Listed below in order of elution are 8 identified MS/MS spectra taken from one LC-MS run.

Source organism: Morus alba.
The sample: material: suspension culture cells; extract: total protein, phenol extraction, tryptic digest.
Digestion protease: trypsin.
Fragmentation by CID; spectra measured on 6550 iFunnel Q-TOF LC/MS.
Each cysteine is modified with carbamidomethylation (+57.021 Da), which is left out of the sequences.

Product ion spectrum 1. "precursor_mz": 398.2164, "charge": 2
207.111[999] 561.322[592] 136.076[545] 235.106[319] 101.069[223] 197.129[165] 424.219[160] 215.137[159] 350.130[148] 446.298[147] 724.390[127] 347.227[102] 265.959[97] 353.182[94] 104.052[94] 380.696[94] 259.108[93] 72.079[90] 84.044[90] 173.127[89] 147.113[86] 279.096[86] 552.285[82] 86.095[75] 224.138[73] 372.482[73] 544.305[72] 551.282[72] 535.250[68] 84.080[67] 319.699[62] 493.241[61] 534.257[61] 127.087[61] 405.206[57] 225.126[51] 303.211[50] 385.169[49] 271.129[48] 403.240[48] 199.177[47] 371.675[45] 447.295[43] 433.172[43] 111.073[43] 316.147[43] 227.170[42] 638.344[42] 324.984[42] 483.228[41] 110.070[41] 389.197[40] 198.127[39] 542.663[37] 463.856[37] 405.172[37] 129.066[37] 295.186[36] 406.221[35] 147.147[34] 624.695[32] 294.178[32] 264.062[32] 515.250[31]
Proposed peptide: AYDVTVK (fairly confident, 95%)
Monoisotopic mass: 794.4174 Da | Mass error: +1.0 ppm | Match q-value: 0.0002 | From protein: MD-2-related lipid-recognition domain-containing protein (L484_016908, W9S3M5) | Protein positions: 33-39 | Measured neutral mass: 794.418 Da | Stretches of unproven order: T5-V6
Fragment assignments:
72.079	imm(V)
84.080	imm(K-NH3)
136.076	imm(Y)
147.113	y(1)
207.111	a(2)
215.137	y(4)-NH3(2+)
235.106	b(2)
279.096	internal YD
316.147	internal DVT
347.227	y(3)
350.130	b(3)
446.298	y(4)
544.305	y(5)-NH3
561.322	y(5)
724.390	y(6)

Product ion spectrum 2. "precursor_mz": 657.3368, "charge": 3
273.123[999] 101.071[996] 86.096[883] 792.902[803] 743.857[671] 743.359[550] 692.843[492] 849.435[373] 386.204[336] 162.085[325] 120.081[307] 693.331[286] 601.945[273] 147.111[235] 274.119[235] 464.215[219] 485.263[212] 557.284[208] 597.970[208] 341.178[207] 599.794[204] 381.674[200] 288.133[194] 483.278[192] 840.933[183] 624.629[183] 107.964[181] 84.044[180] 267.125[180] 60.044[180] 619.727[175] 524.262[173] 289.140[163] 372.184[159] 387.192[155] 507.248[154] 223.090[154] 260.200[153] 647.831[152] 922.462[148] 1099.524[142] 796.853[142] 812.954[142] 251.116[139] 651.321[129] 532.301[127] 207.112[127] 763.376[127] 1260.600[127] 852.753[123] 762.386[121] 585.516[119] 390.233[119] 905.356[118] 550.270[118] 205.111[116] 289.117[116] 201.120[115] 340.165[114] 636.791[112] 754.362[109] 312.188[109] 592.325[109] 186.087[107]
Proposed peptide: SGQIVTWVSDPMHGNTIK (confident, 99%)
Monoisotopic mass: 1968.9727 Da | Mass error: +8.0 ppm | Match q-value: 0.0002 | From protein: Phospho-2-dehydro-3-deoxyheptonate aldolase (L484_012737, W9RWI1) | Protein positions: 430-447 | Measured neutral mass: 1968.989 Da | Stretches of unproven order: S1-Q3, S9-H13, G14-T16
Fragment assignments:
60.044	a(1)
84.044	imm(Q-NH3)
86.096	imm(L/I)
101.071	imm(Q)
147.111	y(1)
186.087	internal GQ
260.200	y(2)
273.123	b(3)
288.133	internal TW
386.204	b(4)
485.263	b(5)
532.301	y(5)
550.270	y(10)(2+)
599.794	y(11)(2+)
651.321	parent-H2O(3+)
692.843	y(12)(2+)
743.359	y(13)(2+)
743.857	y(13)(2+)+i
792.902	y(14)(2+)
796.853	b(15)-NH3(2+)
840.933	y(15)-NH3(2+)
849.435	y(15)(2+)
1099.524	y(10)

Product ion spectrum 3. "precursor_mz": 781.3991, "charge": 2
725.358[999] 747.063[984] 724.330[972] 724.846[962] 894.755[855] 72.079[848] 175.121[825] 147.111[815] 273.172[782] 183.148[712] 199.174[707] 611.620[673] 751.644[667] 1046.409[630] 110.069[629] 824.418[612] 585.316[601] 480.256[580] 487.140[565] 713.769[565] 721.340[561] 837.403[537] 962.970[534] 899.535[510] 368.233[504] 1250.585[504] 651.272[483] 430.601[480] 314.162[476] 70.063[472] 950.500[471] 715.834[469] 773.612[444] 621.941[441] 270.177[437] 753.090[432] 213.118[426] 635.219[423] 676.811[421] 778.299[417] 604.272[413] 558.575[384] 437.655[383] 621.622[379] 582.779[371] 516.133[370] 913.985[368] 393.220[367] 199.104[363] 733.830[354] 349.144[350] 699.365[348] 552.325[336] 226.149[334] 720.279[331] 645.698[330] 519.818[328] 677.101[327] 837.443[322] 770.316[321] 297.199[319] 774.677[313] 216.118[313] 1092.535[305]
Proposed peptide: LPTDNALLEDSAFR (confident, 99%)
Monoisotopic mass: 1560.7784 Da | Mass error: +3.4 ppm | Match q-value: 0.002 | From protein: L-ascorbate peroxidase (L484_026654, W9T0Q6) | Protein positions: 246-259 | Measured neutral mass: 1560.784 Da | Stretches of unproven order: P2-T3, D4-A6, E9-D10, A12-F13
Fragment assignments:
70.063	imm(P)
175.121	y(1)
183.148	a(2)
393.220	y(3)
480.256	y(4)
724.330	y(6)
724.846	y(13)(2+)
837.403	y(7)
950.500	y(8)
1250.585	y(11)

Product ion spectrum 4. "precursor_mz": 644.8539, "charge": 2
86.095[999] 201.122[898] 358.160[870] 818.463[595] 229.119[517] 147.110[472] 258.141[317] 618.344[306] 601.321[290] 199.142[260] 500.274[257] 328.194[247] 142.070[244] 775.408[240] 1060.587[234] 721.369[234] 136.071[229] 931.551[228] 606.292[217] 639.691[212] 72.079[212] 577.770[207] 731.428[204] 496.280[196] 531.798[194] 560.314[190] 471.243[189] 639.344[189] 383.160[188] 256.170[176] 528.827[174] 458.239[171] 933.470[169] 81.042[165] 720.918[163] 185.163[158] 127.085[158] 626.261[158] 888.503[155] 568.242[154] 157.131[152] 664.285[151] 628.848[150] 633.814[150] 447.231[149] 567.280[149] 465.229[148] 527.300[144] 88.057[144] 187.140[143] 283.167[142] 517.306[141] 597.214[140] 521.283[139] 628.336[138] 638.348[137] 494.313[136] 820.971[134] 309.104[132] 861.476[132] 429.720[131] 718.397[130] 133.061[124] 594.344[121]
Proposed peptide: DIELSITELQK (confident, 99%)
Monoisotopic mass: 1287.6922 Da | Mass error: +0.8 ppm | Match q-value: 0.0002 | From protein: ATP synthase subunit gamma, mitochondrial (L484_007110, W9RZL6) | Protein positions: 165-175 | Measured neutral mass: 1287.693 Da | Stretches of unproven order: D1-I2, E8-Q10
Fragment assignments:
86.095	imm(L/I)
147.110	y(1)
201.122	a(2)
229.119	b(2)
258.141	y(2)-NH3
358.160	b(3)
471.243	b(4)
500.274	y(4)-NH3
517.306	y(4)
601.321	y(5)-NH3
618.344	y(5)
731.428	y(6)
818.463	y(7)
931.551	y(8)
1060.587	y(9)

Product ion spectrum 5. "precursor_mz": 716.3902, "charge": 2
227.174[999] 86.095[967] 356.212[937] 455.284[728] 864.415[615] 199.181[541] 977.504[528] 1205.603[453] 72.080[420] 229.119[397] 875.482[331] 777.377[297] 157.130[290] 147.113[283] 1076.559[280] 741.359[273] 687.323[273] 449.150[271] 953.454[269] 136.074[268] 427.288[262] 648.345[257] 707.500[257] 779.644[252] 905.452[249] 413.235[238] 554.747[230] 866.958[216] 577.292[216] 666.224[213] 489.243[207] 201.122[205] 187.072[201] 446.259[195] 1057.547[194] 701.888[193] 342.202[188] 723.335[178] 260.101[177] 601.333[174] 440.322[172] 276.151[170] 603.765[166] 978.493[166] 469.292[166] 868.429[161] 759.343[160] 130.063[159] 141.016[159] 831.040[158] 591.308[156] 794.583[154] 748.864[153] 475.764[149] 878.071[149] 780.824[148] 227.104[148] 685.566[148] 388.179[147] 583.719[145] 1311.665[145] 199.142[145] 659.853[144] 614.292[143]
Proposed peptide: LLEVLSEAMGLEK (confident, 99%)
Monoisotopic mass: 1430.7691 Da | Mass error: -2.2 ppm | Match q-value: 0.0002 | From protein: Naringenin,2-oxoglutarate 3-dioxygenase (F3H, A0A1D8KVT4) | Protein positions: 171-183 | Measured neutral mass: 1430.766 Da | Stretches of unproven order: G10-L11
Fragment assignments:
72.080	imm(V)
86.095	imm(L/I)
147.113	y(1)
199.181	a(2)
201.122	internal LS
227.174	b(2)
229.119	internal EV
276.151	y(2)
342.202	internal LEV
356.212	b(3)
427.288	a(4)
446.259	y(4)
455.284	b(4)
489.243	y(9)(2+)
577.292	y(5)
648.345	y(6)
659.853	y(12)(2+)
777.377	y(7)
864.415	y(8)
977.504	y(9)
1076.559	y(10)
1205.603	y(11)

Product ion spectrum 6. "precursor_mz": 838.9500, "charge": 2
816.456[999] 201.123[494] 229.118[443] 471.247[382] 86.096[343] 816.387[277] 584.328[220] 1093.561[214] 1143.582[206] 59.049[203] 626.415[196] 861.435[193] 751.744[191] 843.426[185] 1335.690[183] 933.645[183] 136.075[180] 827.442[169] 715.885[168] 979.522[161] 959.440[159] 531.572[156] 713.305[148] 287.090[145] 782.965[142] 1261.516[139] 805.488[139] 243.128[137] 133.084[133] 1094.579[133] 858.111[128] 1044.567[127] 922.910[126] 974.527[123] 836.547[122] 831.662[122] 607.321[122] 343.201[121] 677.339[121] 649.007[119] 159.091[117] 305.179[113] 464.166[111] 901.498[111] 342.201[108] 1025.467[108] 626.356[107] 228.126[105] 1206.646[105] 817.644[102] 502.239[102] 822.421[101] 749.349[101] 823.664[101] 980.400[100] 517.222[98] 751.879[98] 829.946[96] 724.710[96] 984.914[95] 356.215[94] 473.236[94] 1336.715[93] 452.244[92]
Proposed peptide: DLLEINYPIGPFGTK (confident, 99%)
Monoisotopic mass: 1675.8821 Da | Mass error: +2.0 ppm | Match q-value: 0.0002 | From protein: Cytochrome c oxidase subunit 5b-2 (L484_005136, W9QF69) | Protein positions: 85-99 | Measured neutral mass: 1675.885 Da | Stretches of unproven order: D1-L2, P8-P11, G13-K15
Fragment assignments:
86.096	imm(L/I)
136.075	imm(Y)
201.123	a(2)
229.118	b(2)
305.179	y(3)
342.201	b(3)
356.215	internal LLE
452.244	y(4)
471.247	b(4)
584.328	b(5)
715.885	y(13)-H2O(2+)
816.456	y(8)
829.946	parent-H2O(2+)
843.426	b(7)-H2O
861.435	b(7)
979.522	y(9)
1093.561	y(10)
1206.646	y(11)
1335.690	y(12)

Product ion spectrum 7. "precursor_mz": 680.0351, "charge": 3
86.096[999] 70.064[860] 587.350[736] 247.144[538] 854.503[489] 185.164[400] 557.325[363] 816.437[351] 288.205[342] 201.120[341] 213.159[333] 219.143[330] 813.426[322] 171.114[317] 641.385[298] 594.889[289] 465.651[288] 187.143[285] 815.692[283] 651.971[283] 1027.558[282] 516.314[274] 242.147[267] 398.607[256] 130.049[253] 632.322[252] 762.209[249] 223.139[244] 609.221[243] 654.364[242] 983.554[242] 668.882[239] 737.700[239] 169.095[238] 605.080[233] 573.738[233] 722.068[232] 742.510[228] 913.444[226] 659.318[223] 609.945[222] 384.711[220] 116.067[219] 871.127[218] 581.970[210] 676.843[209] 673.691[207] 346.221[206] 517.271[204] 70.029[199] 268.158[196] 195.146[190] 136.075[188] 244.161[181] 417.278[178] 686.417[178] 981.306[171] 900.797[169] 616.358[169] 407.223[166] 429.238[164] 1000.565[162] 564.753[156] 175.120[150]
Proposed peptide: VLTDLVDGLEEPAVAVELR (fairly confident, 90%)
Monoisotopic mass: 2037.0994 Da | Mass error: -7.8 ppm | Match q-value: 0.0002 | From protein: phosphoglucomutase (alpha-D-glucose-1,6-bisphosphate-dependent) (L484_001565, W9SPR1) | Protein positions: 491-509 | Measured neutral mass: 2037.083 Da | Stretches of unproven order: V1-L2, T3-D4, L5-V6, D7-G8, L9-E10, P12-A13, V16-E17
Fragment assignments:
70.064	imm(P)
86.096	imm(L/I)
175.120	y(1)
185.164	a(2)
195.146	b(2)-H2O
213.159	b(2)
288.205	y(2)
429.238	b(4)
516.314	y(4)
587.350	y(5)
641.385	b(6)
686.417	y(6)
813.426	b(8)
854.503	y(8)
983.554	y(9)

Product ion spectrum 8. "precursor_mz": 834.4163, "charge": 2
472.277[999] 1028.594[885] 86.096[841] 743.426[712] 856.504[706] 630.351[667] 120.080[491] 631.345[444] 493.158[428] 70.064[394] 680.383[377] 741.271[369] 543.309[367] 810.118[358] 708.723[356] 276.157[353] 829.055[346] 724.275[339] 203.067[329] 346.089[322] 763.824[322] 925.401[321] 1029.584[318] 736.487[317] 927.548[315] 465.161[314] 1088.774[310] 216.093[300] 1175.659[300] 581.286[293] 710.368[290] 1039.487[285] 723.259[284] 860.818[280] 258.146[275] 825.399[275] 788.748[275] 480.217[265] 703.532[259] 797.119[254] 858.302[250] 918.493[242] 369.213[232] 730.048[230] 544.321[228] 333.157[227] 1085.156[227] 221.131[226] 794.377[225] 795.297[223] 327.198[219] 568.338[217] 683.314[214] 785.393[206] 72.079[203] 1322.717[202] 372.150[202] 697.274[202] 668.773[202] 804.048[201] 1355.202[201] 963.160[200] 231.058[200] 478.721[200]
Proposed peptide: DDDFFTALISAPVEK (confident, 99%)
Monoisotopic mass: 1666.8090 Da | Mass error: +5.4 ppm | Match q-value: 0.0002 | Measured neutral mass: 1666.818 Da | Stretches of unproven order: P12-V13, E14-K15
Fragment assignments:
70.064	imm(P)
72.079	imm(V)
86.096	imm(L/I)
120.080	imm(F)
203.067	a(2)
231.058	b(2)
258.146	y(2)-H2O
276.157	y(2)
346.089	b(3)
369.213	internal ISAP
465.161	a(4)
472.277	y(4)
493.158	b(4)
543.309	y(5)
630.351	y(6)
710.368	y(13)-H2O(2+)
723.259	b(6)-H2O
741.271	b(6)
743.426	y(7)
825.399	parent-H2O(2+)
856.504	y(8)
925.401	b(8)
927.548	y(9)
1028.594	y(10)
1175.659	y(11)
1322.717	y(12)